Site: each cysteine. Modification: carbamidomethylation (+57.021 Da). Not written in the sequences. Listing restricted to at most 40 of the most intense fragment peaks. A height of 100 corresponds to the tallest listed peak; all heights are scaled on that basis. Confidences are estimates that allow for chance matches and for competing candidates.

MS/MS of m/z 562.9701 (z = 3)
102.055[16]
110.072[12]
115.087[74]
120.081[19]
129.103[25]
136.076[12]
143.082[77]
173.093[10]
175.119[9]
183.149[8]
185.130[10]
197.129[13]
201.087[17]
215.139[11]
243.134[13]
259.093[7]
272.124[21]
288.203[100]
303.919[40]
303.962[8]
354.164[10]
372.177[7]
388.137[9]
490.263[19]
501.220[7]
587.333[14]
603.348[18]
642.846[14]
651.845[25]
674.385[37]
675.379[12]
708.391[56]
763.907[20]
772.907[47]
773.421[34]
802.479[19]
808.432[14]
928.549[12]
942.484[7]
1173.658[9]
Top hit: AAELEEELKALSDLR, 99%
Theoretical neutral mass: 1685.8836 Da
Peak labels:
102.055[16] [immonium E]
110.072[12] [?]
115.087[74] [a_2]
120.081[19] [?]
129.103[25] [?]
136.076[12] [?]
143.082[77] [b_2]
173.093[10] [int(AE-CO)]
175.119[9] [y_1]
183.149[8] [?]
185.130[10] [int(AL)]
197.129[13] [?]
201.087[17] [int(AE)]
215.139[11] [int(EL-CO)]
243.134[13] [int(EL)]
259.093[7] [int(EE)]
272.124[21] [b_3]
288.203[100] [y_2]
303.919[40] [?]
303.962[8] [?]
354.164[10] [int(ELE-H2O)]
372.177[7] [int(ELE)]
388.137[9] [int(EEE)]
490.263[19] [y_4]
501.220[7] [int(ELEE)]
587.333[14] [y_10++]
603.348[18] [y_5]
642.846[14] [?]
651.845[25] [y_11++]
674.385[37] [y_6]
675.379[12] [?]
708.391[56] [y_12++]
763.907[20] [y_13-H2O++]
772.907[47] [y_13++]
773.421[34] [?]
802.479[19] [y_7]
808.432[14] [y_14++]
928.549[12] [?]
942.484[7] [?]
1173.658[9] [y_10]

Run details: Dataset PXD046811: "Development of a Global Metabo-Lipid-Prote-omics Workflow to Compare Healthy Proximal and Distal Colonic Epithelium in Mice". The material is from Mus musculus. Experimental condition: genotype: wild type; health: healthy. Proteins were digested with trypsin. MS instrument: Q Exactive HF-X | fragmentation: HCD.